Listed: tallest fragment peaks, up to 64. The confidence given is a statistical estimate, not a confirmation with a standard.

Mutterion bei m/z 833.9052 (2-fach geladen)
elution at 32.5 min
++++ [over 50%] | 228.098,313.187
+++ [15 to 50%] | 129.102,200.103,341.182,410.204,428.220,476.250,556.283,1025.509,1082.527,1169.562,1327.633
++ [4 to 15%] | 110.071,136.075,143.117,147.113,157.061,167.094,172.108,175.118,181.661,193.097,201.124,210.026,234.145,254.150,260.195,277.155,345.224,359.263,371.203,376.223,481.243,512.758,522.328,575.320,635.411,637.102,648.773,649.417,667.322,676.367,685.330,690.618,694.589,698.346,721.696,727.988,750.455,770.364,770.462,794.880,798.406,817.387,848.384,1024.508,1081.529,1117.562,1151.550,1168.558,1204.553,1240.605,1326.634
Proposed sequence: (+27.99)-AGAISASGPELEGAGHSK (fairly high, 85%)
PTMs: formylation on the N-terminus
Chemical formula: C69H111N21O27
Precursor mass error: +0.0 ppm
Intensity explained: 55%
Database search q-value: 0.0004
Organism: Mus musculus
Residues whose order the peaks leave open: A1-G2, A6-S7, P9-E10, A14-G15
Annotation:
y1	147.113
y2	234.145
y3	371.203
y6	556.283
y7	685.330
y8	798.406
y10	1024.508
y10²⁺	512.758
y11	1081.529
y14	1326.634
b2	157.061
b3	228.098
b4	341.182
b5	428.220
b13	1168.558
y1-H2O	129.102
y7-H2O	667.322
y12-NH3	1151.550
b5-H2O	410.204
b6-H2O	481.243
a3	200.103
a4	313.187
int(IS)	201.124
imm. H	110.071

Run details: The sample derives from Mus musculus. Conditions of this sample: material: keratinocytes; genotype: Cre-inducible TurboID-MAP3K1 transgenic. The proteins underwent trypsin digestion. Recorded with HCD fragmentation (instrument: Orbitrap Eclipse).